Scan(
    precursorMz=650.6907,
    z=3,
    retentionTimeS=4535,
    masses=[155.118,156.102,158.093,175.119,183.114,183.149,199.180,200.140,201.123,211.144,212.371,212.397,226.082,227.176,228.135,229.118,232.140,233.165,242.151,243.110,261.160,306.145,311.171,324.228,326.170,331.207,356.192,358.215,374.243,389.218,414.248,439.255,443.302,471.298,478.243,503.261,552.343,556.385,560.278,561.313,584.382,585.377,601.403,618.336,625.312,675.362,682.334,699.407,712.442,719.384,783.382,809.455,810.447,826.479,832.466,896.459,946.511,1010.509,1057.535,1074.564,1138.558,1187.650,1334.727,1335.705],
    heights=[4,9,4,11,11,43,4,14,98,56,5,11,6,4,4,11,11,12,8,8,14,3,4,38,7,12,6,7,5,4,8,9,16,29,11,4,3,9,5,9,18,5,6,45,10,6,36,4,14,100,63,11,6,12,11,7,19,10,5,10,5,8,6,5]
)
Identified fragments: 719.38 is y7-64 | 201.12 is a2 | 783.38 is y7 | 618.34 is y6-64 | 324.23 is int(IPL) | 682.33 is y6 | 471.30 is int(PLLF) | 946.51 is y9-64 | 584.38 is int(PLLFL) | 712.44 is int(PLLFLQ) | 331.21 is y3 | 175.12 is y1 | 478.24 is y4 | 229.12 is b2 | 832.47 is y8-64 | 232.14 is y2 | 1074.56 is y10-64 | 1010.51 is y9 | 625.31 is y5 | 439.26 is b4 | 561.31 is y5-64 | 414.25 is y4-64 | 1187.65 is y11-64 | 326.17 is b3 | 896.46 is y8 | 1334.73 is y12-64 | 356.19 is int(LQN) | 374.24 is int(LLF) | 1138.56 is y10 | 389.22 is int(FLQ) | 503.26 is int(FLQN) | 699.41 is b6 | 158.09 is y1-17 | 552.34 is b5 | 306.15 is int(TGF)
Candidate sequences: {"N[+0.9840]IPLLFLQNITGFM[+15.9949]VGR": 0.95}
Elemental formula: C90H144N22O24S | Error: +3.0 ppm | Share of listed intensity explained: 68% | Backbone bonds with an ion: 15 of 16 | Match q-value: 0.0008 | Protein match: Methylcrotonoyl-CoA carboxylase beta chain, mitochondrial (MCCC2, Q9HCC0) | Location: 395-411 | Taxon: Homo sapiens | Stretches of unproven order: N1-I2

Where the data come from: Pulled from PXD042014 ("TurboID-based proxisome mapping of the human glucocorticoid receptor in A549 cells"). Species of origin: Homo sapiens. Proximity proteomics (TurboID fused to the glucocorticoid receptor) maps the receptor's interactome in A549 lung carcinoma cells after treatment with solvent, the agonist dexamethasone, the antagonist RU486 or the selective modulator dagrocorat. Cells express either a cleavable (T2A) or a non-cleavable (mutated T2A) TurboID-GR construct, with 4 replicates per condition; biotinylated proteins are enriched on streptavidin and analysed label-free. Recorded for this sample: strain: A549; material: cells; extract: streptavidin pull-down of biotinylated proteins. The protein sample was treated with trypsin for digestion. The fragmentation method was HCD, and the measurements were made on Q Exactive HF.